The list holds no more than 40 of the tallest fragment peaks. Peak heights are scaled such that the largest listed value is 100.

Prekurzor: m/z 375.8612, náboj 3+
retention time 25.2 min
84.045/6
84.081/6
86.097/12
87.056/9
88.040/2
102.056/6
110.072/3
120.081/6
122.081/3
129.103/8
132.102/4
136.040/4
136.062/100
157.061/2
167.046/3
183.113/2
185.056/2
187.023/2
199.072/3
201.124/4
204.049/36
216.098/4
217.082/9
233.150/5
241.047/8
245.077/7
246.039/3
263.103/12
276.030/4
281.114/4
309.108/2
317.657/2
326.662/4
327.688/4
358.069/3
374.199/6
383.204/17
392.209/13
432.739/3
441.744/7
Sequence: NEVEQRHTL (99%)
Molecular formula: C46H76N16O17
Bond coverage: 5 of 8
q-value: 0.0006
Stretches of unproven order: N1-E2, Q5-H7
Fragment assignments: 84.045 is imm. E-H2O; 86.097 is imm. L/I; 87.056 is a1; 102.056 is imm. E; 110.072 is imm. H; 132.102 is y1; 216.098 is a2; 233.150 is y2; 327.688 is y5^2; 383.204 is y6-H2O^2; 392.209 is y6^2; 432.739 is y7-H2O^2; 441.744 is y7^2

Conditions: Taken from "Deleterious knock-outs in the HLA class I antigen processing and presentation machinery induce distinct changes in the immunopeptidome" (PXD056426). The biological material was derived from Homo sapiens. Sample details: strain: HAP1; material: cultured cells; extract: HLA class I immunopeptides (W6/32 immunoprecipitation). No enzymatic digestion preceded the measurement of these peptides. Fragmentation was carried out by HCD, with Q Exactive HF as the instrument.